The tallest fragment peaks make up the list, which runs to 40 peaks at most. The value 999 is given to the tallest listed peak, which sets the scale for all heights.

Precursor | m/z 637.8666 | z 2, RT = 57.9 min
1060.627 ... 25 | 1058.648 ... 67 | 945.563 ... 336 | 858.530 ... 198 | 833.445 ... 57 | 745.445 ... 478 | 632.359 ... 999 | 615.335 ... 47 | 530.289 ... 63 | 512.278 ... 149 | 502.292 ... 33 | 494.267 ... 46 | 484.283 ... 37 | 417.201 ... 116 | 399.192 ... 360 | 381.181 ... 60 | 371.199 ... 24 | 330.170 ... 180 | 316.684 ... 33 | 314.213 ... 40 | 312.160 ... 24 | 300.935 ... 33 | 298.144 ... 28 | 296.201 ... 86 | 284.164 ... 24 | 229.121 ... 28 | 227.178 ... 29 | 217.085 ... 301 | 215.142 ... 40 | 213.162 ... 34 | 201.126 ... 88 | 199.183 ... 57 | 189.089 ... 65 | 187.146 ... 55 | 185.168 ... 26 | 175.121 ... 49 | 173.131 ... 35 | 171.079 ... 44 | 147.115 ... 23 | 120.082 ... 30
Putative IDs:
* TDLSIIPFGGVR 0.99
Elemental formula: C58H95N15O17; Explained intensity: 87%; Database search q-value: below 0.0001
Labelled peaks: 120.082: immonium F, 173.131: int LS-CO, 175.121: y1+, 189.089: a2+, 199.183: int II-CO, 201.126: int LS, 217.085: b2+, 227.178: int II, 229.121: int DL, 296.201: int LSI-H2O, 312.160: b3-H2O+, 314.213: int LSI, 316.684: y6++, 330.170: b3+, 399.192: b4-H2O+, 417.201: b4+, 502.292: a5+, 512.278: b5-H2O+, 530.289: b5+, 615.335: y6-NH3+, 632.359: y6+, 745.445: y7+, 858.530: y8+, 945.563: y9+, 1058.648: y10+

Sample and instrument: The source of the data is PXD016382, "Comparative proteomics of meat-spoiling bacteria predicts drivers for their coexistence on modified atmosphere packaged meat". Sample conditions: material: bacterial cells; medium: meat simulation medium; time: exponential growth phase. Proteolysis was carried out with trypsin. Spectra from Q Exactive HF-X, fragmentation method HCD.